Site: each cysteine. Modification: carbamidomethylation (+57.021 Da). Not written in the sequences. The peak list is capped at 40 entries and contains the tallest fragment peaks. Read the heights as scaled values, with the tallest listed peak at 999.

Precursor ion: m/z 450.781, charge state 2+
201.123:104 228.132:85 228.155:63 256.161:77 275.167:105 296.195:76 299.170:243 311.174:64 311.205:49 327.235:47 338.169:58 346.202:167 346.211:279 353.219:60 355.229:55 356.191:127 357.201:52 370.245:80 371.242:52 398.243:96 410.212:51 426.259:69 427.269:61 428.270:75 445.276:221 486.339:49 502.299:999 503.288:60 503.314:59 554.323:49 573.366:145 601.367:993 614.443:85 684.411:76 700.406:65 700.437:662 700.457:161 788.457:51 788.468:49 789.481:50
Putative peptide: SLVVGVAAGK
How sure: 99%
Modified residues: none
Formula: C40H73N11O12
Matched intensity: 62%
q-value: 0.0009
Protein match: Ribonuclease PH (NEF87_002550, A0ABY6HS78)
Protein's organism: Candidatus Lokiarchaeum
Residues whose order the peaks leave open: S1-L2, A8-K10
Fragment annotation:
201.123 104 b2
228.132 85 internal GVA
228.155 63 unknown
256.161 77 unknown
275.167 105 y3
296.195 76 unknown
299.170 243 internal GVAA
311.174 64 unknown
311.205 49 unknown
327.235 47 unknown
338.169 58 unknown
346.202 167 unknown
346.211 279 y4
353.219 60 unknown
355.229 55 unknown
356.191 127 unknown
357.201 52 unknown
370.245 80 unknown
371.242 52 unknown
398.243 96 unknown
410.212 51 unknown
426.259 69 unknown
427.269 61 unknown
428.270 75 unknown
445.276 221 y5
486.339 49 unknown
502.299 999 y6
503.288 60 unknown
503.314 59 unknown
554.323 49 unknown
573.366 145 unknown
601.367 993 y7
614.443 85 unknown
684.411 76 unknown
700.406 65 unknown
700.437 662 y8
700.457 161 unknown
788.457 51 unknown
788.468 49 unknown
789.481 50 unknown

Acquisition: Species sampled: Candidatus Lokiarchaeum ossiferum. Recorded for this sample: material: formaldehyde-crosslinked cell lysate; treatment: IgG beads (control); extract: immunoprecipitation, on-bead digest. The proteins were cleaved with trypsin. MS used: timsTOF HT.